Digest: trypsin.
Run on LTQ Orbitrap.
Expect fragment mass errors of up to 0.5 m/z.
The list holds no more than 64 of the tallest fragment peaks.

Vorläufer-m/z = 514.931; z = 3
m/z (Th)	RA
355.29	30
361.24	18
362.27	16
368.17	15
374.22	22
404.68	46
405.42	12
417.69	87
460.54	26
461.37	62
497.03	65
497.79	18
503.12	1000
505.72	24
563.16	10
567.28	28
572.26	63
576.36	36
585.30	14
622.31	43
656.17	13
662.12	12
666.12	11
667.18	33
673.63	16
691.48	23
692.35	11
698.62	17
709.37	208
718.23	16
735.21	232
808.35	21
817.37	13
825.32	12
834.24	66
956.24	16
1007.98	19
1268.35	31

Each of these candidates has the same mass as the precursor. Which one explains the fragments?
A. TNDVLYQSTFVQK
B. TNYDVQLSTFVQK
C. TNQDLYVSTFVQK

C, that is, TNQDLYVSTFVQK. Looking at matched b and y ions, we get 6 for A, 6 for B and 10 for C.

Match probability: 99%
Ions assigned:
ion	m/z
y3 +VQK	374.22
y5 +TF	622.31
y6 +S	709.37
y6(2+)	355.29
y7 +V	808.35
y7(2+)	404.68
b5	572.26
b6 +Y	735.21
b7 +V	834.24
b7(2+)	417.69
b8(2+) +S	461.37
b11 +TFV	1268.35
b10-H2O(2+)	576.36
y4-H2O or b9-H2O(2+)	503.12